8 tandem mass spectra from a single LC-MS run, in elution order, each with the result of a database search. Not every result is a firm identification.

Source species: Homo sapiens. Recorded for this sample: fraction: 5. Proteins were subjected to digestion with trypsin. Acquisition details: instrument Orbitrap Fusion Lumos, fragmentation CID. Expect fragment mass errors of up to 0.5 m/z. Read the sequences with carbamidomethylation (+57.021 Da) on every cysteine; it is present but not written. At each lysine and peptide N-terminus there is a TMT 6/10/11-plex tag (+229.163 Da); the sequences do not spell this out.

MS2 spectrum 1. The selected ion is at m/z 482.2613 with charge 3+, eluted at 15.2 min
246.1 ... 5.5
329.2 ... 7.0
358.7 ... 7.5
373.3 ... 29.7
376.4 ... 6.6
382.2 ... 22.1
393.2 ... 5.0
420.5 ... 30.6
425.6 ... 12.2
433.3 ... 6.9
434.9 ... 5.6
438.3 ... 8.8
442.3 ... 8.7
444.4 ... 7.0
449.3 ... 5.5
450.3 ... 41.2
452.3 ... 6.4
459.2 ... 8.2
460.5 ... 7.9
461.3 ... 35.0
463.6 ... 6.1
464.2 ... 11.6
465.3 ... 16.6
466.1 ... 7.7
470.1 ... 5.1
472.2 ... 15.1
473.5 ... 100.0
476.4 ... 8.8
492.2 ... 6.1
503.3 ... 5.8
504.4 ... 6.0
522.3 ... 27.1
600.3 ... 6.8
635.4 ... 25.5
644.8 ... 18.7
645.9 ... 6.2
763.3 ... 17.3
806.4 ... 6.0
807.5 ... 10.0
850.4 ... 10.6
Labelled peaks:
  246.1 y2
  393.2 b6++
  434.9 b7-H2O++
  472.2 y4
  476.4 precursor-H2O+++
  600.3 b10++
Best hit: TSPGGRTSPEAR
Probability correct: 55%

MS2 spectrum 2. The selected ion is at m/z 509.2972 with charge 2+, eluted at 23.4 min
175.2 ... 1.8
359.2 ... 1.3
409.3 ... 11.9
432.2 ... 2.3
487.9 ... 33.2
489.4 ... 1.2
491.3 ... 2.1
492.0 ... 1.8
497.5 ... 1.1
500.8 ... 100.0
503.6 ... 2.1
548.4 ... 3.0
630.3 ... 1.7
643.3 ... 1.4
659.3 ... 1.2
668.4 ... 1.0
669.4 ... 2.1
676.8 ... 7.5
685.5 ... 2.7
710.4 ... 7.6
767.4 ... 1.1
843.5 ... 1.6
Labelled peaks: no assignments
Best hit: unassigned

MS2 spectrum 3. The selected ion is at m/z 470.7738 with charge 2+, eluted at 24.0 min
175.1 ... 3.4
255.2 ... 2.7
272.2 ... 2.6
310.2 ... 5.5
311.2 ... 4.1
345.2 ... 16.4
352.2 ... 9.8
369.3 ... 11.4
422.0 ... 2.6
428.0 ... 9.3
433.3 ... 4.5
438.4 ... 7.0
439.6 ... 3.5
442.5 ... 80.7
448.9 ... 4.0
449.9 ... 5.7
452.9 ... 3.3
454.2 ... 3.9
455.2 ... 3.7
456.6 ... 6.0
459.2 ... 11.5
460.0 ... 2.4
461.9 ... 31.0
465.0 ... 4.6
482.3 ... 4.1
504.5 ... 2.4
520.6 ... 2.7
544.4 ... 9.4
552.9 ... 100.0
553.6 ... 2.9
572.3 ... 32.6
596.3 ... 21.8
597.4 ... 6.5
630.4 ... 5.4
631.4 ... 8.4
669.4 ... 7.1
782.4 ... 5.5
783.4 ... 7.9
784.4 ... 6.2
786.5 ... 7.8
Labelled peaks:
  175.1 y1
  255.2 y2-NH3
  272.2 y2
  345.2 b1
  352.2 y3-NH3
  369.3 y3
  459.2 b3
  460.0 b3 isotope
  461.9 precursor-H2O++
  482.3 y4
  544.4 a4
  572.3 b4
  596.3 y6
  597.4 y6 isotope
  669.4 b5
Best hit: DGGIPPR
Probability correct: 80%

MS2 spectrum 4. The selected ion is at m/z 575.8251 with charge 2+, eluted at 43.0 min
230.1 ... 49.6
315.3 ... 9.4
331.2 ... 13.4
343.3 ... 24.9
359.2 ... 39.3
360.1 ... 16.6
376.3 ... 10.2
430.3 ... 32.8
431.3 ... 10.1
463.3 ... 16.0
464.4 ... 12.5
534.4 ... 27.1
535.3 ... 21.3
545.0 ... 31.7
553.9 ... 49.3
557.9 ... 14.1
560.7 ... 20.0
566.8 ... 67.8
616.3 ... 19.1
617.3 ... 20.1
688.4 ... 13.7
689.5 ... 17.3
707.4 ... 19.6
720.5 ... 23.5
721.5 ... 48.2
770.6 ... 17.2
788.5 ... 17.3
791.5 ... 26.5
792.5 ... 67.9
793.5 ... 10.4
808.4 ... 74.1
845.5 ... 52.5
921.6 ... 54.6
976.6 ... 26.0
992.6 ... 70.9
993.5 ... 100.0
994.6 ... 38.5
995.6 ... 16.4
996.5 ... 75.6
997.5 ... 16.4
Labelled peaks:
  315.3 a1
  343.3 b1
  566.8 precursor-H2O++
  689.5 b5
  707.4 y7
  770.6 b6-H2O
  788.5 b6
  791.5 y8-NH3
  808.4 y8
  845.5 b7
  976.6 b8
Best hit: LTGSTVGMR
Probability correct: 90%
PTMs: only the fixed ones; Elemental formula: C45[13C]4H88N13[15N]O15S; Calculated mass: 1149.6379 Da; Precursor mass error: -1.9 ppm; Backbone bonds with an ion: 6 of 8; Protein match: Diphosphomevalonate decarboxylase (MVD, P53602); Species: Homo sapiens; Order not fixed by the main ion series: G3-T5

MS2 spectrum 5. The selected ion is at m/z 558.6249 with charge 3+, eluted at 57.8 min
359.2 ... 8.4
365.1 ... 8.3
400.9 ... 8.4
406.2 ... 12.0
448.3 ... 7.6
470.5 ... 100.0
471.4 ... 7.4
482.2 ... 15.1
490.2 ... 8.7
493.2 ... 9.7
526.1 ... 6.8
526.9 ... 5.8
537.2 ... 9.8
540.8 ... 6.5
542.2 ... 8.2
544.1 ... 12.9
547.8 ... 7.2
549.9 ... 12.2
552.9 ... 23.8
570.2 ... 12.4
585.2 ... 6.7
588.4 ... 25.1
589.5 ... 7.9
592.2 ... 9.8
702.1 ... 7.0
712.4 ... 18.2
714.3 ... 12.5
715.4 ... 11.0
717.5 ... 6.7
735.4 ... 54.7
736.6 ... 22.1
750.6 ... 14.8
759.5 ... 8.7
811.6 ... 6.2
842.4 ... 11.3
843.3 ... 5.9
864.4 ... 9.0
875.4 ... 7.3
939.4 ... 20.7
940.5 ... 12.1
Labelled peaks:
  448.3 y3
  470.5 y8++
  544.1 y9++
  552.9 precursor-H2O+++
  588.4 b4
  589.5 b4 isotope
  714.3 y5
  717.5 b5-H2O
  735.4 b5
  736.6 b5 isotope
  750.6 b12++
  842.4 y7
  843.3 y7 isotope
  939.4 y8
  940.5 y8 isotope
Best hit: GLSTFPGAEHCLR
Probability correct: 90%
PTMs: only the fixed ones; Elemental formula: C70[13C]4H117N20[15N]O21S; Calculated mass: 1672.8558 Da; Precursor mass error: -1.8 ppm; Backbone bonds with an ion: 6 of 12; Order not fixed by the main ion series: G1-T4, G7-A8, E9-H10, C11-L12

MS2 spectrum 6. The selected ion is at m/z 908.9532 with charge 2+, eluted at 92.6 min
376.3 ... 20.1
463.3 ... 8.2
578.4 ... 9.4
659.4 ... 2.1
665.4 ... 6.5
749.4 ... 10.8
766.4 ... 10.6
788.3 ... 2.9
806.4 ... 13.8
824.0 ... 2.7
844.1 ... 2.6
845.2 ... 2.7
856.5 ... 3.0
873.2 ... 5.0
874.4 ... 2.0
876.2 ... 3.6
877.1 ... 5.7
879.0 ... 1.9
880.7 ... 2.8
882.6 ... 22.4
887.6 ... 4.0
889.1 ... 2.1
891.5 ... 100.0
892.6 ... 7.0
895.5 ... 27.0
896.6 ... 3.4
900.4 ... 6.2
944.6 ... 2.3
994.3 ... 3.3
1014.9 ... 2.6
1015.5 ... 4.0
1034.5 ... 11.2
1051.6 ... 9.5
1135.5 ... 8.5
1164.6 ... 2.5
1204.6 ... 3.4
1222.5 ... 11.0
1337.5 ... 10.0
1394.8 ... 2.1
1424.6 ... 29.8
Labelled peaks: no assignments
Best hit: unassigned

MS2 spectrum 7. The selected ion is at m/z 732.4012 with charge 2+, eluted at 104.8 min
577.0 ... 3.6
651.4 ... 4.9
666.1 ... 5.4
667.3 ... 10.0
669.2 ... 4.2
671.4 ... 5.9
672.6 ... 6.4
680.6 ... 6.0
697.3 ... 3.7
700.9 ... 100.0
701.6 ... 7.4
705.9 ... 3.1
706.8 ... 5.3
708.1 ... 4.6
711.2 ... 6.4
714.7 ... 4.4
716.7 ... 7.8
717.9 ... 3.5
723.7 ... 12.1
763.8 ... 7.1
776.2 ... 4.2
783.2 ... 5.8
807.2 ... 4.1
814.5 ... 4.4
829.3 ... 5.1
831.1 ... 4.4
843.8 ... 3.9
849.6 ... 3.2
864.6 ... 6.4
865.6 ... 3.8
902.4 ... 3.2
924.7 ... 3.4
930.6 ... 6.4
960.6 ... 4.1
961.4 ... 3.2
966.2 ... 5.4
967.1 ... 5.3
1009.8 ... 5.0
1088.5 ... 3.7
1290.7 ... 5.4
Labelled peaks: no assignments
Best hit: no peptide assigned

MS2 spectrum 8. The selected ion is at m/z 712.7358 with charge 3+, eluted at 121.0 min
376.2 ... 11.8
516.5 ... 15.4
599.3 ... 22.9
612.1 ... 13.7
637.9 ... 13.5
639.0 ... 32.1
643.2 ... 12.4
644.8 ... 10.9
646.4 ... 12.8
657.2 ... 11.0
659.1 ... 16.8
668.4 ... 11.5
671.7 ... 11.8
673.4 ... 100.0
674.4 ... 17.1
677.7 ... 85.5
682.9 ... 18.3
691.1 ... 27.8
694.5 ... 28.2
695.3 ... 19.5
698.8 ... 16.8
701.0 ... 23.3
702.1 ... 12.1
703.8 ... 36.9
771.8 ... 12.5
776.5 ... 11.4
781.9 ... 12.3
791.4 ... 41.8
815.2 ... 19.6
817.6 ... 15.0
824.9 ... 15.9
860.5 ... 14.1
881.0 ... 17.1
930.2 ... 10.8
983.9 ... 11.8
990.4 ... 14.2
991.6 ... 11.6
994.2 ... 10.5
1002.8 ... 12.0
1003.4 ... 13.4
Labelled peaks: no assignments
Best hit: unassigned